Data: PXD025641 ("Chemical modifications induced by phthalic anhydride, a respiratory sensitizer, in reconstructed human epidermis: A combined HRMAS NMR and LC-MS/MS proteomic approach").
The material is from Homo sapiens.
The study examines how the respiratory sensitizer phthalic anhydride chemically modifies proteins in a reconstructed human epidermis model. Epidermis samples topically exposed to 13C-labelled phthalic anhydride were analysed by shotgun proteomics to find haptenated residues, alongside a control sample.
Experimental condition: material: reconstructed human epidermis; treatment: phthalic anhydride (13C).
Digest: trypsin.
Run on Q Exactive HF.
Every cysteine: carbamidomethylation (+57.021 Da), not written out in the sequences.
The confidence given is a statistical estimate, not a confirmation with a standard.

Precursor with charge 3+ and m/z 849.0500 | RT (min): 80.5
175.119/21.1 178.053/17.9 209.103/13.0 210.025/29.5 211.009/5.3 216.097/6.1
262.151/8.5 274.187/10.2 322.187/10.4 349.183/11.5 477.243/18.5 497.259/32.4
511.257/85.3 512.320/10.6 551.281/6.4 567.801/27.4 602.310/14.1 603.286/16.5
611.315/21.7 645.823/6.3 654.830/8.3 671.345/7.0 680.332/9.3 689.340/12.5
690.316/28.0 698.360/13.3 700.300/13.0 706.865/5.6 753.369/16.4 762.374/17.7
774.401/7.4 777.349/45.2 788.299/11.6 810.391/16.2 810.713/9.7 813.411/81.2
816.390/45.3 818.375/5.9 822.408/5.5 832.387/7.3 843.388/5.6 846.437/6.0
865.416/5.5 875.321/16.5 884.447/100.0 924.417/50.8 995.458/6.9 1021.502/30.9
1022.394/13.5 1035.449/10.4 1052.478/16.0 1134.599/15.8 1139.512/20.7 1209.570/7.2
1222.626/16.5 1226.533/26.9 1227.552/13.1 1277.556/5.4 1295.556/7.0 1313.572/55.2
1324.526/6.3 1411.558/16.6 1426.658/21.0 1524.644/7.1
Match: RLLEGEDAHLSSSQFSSGS(ph)QSSR - highly likely
Chemical formula: C100H162N33O43P
Monoisotopic mass: 2544.1242 Da
Matched intensity: 77%
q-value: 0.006
Protein: Keratin, type I cytoskeletal 14 (KRT14, P02533)
Taxon: Homo sapiens
Observed mass: 2544.128 Da
Residues whose order the peaks leave open: R1-E4, G5-D7, S13-Q14, S17-S19
Peak labels:
| m/z | ion |
|---|---|
| 175.119 | y1 +R |
| 262.151 | y2 +S |
| 349.183 | y3 +S |
| 477.243 | y4 +Q |
| 788.299 | y7 +SGS(ph) |
| 875.321 | y8 +S |
| 1022.394 | y9 +F |
| 1324.526 | y12 +SSQ |
| 1411.558 | y13 +S |
| 1524.644 | y14 +L |
| 512.320 | b4 |
| 813.411 | b7 +GED |
| 884.447 | b8 +A |
| 1021.502 | b9 +H |
| 511.257 | b9 2+ |
| 1134.599 | b10 +L |
| 567.801 | b10 2+ |
| 611.315 | b11 2+ +S |
| 654.830 | b12 2+ +S |
| 762.374 | b14 2+ +SQ |
| 603.286 | y6-H3PO4 |
| 690.316 | y7-H3PO4 |
| 777.349 | y8-H3PO4 |
| 924.417 | y9-H3PO4 |
| 1052.478 | y10-H3PO4 |
| 1139.512 | y11-H3PO4 |
| 1226.533 | y12-H3PO4 |
| 1313.572 | y13-H3PO4 |
| 1426.658 | y14-H3PO4 |
| 602.310 | b11-H2O 2+ |
| 645.823 | b12-H2O 2+ |
| 689.340 | b13-H2O 2+ |
| 753.369 | b14-H2O 2+ |
| 816.390 | precursor-H3PO4 3+ |
| 209.103 | int(AH) |
| 216.097 | int(SQ) |
| 322.187 | int(AHL) |